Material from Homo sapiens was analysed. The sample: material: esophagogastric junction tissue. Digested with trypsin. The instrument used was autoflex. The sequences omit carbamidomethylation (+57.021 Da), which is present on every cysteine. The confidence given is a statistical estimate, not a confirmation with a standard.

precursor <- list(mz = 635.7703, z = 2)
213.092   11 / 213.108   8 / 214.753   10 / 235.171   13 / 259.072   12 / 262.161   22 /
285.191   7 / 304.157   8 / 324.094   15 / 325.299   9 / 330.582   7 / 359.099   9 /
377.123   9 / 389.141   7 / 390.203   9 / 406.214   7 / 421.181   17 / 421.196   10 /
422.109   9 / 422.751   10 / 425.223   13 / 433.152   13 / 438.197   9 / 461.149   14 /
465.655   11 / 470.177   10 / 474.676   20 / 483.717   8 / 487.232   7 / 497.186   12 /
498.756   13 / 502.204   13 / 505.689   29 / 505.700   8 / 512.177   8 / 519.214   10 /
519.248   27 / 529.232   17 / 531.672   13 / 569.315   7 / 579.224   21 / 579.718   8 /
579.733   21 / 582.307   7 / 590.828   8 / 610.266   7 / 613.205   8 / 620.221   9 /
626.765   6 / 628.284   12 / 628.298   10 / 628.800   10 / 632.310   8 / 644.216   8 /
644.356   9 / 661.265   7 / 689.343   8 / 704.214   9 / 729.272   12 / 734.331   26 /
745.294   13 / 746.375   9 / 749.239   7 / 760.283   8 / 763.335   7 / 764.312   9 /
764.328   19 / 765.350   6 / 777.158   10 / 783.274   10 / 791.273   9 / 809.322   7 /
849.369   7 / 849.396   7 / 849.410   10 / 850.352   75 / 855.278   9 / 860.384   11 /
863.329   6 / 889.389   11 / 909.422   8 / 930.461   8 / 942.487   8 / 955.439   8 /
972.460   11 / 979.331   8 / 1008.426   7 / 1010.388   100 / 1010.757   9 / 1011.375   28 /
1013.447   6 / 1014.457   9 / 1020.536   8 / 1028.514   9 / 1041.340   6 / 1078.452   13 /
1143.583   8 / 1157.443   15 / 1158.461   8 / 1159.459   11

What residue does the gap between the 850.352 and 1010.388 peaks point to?
The gap amounts to 160.036; the matching residue is cysteine (C) with carbamidomethylation at residue mass 160.031.

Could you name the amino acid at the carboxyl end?
R, arginine.

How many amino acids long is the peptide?
Length: 10 residues.

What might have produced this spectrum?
{"IFCSEDEQSR": "near certain, 99%"}

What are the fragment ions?
y_3 (390.203); b_3 (421.196); SEDE internal (461.149); y_8-NH3++ (497.186); y_8++ (505.700); y_4 (519.248); y_9++ (579.224); prec-H2O++ (626.765); y_6 (763.335); y_7 (850.352); b_7-H2O (863.329); y_8 (1010.388); y_9 (1157.443)